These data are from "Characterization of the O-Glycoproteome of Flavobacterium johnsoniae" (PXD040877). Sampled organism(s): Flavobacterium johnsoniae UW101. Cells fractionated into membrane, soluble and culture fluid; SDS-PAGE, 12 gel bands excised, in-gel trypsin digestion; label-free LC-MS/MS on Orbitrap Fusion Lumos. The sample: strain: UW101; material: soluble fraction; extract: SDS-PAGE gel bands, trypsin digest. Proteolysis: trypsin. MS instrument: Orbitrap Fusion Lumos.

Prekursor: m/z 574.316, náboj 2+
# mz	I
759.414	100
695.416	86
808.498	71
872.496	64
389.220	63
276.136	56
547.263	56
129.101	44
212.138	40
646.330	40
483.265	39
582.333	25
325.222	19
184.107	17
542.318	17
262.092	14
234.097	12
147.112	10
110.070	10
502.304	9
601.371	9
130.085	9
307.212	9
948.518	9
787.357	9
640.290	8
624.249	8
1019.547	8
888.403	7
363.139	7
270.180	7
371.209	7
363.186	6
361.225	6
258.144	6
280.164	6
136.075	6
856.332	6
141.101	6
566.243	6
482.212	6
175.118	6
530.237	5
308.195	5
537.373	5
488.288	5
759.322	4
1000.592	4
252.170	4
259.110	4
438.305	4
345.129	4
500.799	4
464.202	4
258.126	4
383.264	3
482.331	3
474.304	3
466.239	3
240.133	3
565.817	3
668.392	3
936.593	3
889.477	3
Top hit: M[Oxidation]KIIVPM[Oxidation]AGR, probability 99%
Modified residues: oxidation on M1 and oxidation on M7 | Molecular formula: C49H90N14O13S2 | Matched intensity: 72% | Bond coverage: 6 of 9 | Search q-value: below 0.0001 | Organism: Flavobacterium johnsoniae | Neutral mass: 1146.617 Da | Order not shown by the fragments: P6-G9
Fragment annotation: {"175.118": "y1", "212.138": "b2-CH4SO", "258.126": "b2-H2O", "259.110": "b2-NH3", "276.136": "b2", "325.222": "b3-CH4SO", "361.225": "a3", "371.209": "b3-H2O", "389.220": "b3", "438.305": "b4-CH4SO", "483.265": "y5-CH4SO", "500.799": "y9^2", "502.304": "b4", "530.237": "y5-NH3", "537.373": "b5-CH4SO", "542.318": "precursor-CH4SO^2", "547.263": "y5", "582.333": "y6-CH4SO", "601.371": "b5", "646.330": "y6", "695.416": "y7-CH4SO", "759.414": "y7", "808.498": "y8-CH4SO", "872.496": "y8", "936.593": "y9-CH4SO", "1000.592": "y9"}